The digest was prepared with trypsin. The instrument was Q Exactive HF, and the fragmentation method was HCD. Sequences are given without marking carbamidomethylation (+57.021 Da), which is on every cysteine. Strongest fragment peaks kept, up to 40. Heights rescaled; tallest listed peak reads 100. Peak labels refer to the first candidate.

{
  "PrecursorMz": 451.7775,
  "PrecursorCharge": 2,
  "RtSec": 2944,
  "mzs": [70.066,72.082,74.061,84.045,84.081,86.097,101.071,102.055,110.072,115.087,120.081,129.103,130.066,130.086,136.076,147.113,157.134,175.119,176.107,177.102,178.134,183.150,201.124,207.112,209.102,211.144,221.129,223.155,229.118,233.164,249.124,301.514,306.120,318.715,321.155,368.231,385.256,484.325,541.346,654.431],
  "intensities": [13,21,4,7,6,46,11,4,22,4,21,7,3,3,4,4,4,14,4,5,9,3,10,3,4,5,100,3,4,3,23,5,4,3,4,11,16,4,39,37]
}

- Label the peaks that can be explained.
  70.066 is imm P, 72.082 is imm V, 74.061 is a1, 86.097 is imm L/I, 120.081 is imm F, 175.119 is y1, 183.150 is internal-PI-28, 211.144 is internal-PI, 221.129 is a2, 249.124 is b2, 368.231 is y3-17, 385.256 is y3, 484.325 is y4, 541.346 is y5, 654.431 is y6

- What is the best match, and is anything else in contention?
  {"TFLGVPIR": "99%"}